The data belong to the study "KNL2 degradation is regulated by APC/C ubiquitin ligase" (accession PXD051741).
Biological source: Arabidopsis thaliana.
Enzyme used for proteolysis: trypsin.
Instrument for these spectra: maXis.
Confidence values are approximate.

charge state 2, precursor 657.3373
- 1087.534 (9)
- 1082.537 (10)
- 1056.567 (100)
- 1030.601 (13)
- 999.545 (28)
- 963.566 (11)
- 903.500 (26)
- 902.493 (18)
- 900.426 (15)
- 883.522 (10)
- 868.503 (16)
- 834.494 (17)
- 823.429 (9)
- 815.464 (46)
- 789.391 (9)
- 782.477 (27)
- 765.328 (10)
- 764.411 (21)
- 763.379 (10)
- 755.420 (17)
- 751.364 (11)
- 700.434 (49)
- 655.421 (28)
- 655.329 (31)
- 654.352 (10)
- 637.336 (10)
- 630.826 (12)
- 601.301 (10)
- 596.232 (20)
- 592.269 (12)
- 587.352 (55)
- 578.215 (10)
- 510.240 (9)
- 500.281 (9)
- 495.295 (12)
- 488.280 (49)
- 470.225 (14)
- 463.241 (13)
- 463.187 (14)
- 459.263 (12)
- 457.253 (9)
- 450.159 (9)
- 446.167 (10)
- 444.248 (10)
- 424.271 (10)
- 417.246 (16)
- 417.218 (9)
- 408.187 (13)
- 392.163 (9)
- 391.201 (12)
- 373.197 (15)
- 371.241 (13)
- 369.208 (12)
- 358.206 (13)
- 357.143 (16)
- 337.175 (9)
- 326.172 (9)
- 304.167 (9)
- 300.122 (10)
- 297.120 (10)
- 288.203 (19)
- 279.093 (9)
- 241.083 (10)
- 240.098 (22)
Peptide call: EQGPSDLVAELR
Confidence: 99%
Mods: none; Theoretical neutral mass: 1312.6623 Da; Mass error: -1.7 ppm; Cleavages seen: 9 of 11; Measured neutral mass: 1312.660 Da
Labelled peaks: 240.10 is b2-H2O, 241.08 is b2-NH3, 288.20 is y2, 297.12 is b3-H2O, 357.14 is int. GPSD, 417.25 is y3, 488.28 is y4, 500.28 is y9++, 587.35 is y5, 596.23 is b6-H2O, 700.43 is y6, 815.46 is y7, 902.49 is y8, 999.55 is y9, 1056.57 is y10